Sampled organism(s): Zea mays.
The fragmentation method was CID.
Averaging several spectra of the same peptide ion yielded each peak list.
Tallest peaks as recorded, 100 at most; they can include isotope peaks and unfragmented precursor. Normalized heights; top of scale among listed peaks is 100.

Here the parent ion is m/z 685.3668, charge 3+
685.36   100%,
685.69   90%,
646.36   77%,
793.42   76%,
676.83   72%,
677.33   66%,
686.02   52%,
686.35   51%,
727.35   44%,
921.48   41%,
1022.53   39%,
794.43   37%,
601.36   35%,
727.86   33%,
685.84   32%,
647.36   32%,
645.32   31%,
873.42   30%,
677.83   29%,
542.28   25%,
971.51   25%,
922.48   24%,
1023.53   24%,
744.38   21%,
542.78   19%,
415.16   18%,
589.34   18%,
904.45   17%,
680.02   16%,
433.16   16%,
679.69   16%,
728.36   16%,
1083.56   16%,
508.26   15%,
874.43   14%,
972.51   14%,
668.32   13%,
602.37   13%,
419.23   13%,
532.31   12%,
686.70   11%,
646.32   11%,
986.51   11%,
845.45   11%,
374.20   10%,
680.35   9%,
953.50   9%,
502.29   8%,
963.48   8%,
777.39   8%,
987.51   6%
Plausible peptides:
1) KPIYVPEGSPIEVHFWR, very strong, 99%
Modifications: none
Molecular formula: C99H144N24O24
Order not shown by the fragments: P2-Y4, P6-S9, F15-R17
Fragment assignments: 508.26 is y3; 645.32 is y4; 744.38 is y5; 873.42 is y6; 986.51 is y7; 1083.56 is y8; 542.28 is y8^2; 727.35 is y12^2; 963.48 is y16^2; 502.29 is b4; 601.36 is b5; 971.51 is b9; 953.50 is b9-H2O; 679.69 is precursor-NH3^3; 685.36 is precursor^3; 374.20 is int PIY; 542.78 is y8^2 isotope; 602.37 is b5 isotope; 646.32 is y4 isotope; 680.02 is precursor-NH3^3 isotope; 680.35 is precursor-NH3^3 2nd isotope; 685.69 is precursor^3 isotope; 686.02 is precursor^3 2nd isotope; 686.35 is precursor^3 3rd isotope; 727.86 is y12^2 isotope; 728.36 is y12^2 2nd isotope; 874.43 is y6 isotope; 972.51 is b9 isotope; 987.51 is y7 isotope